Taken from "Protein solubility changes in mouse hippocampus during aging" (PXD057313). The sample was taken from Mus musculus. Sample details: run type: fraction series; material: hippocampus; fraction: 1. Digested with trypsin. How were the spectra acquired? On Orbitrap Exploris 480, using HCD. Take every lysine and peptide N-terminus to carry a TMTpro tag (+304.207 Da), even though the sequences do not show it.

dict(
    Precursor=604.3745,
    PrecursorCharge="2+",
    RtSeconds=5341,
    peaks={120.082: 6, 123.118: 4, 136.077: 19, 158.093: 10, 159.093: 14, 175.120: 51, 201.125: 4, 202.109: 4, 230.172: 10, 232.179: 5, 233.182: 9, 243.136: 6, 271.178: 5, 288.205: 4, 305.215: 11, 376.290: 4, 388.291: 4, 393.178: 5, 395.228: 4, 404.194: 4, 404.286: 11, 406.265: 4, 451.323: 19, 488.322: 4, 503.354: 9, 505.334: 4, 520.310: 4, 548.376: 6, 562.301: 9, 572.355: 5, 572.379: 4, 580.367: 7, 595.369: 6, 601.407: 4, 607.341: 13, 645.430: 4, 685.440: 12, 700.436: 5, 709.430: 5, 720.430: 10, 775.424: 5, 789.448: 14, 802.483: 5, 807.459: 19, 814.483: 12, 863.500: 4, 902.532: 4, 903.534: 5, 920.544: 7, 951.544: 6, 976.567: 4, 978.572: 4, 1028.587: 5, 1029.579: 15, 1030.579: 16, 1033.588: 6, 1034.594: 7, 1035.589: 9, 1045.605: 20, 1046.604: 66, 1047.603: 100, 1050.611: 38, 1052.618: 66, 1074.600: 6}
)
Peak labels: y1-NH3 at 158.09; y1 at 175.12; y2-NH3 at 271.18; y2 at 288.21; intact tag at 305.22; b1 at 406.27; y4 at 488.32; b2 at 520.31; p-H2O 2+ at 595.37; y5 at 601.41; b3 at 607.34; b4 at 720.43; b5-H2O at 789.45; y7 at 802.48; b5 at 807.46; b6-H2O at 902.53; b6 at 920.54
Plausible peptides:
1. TNSLSLIR (firm)
Calculated mass: 1206.7257 Da; Precursor mass error: +7.3 ppm; Backbone bonds with an ion: 7 of 7; From protein: Hyccin 2 (Hycc2, Q8C729); Location: 440-447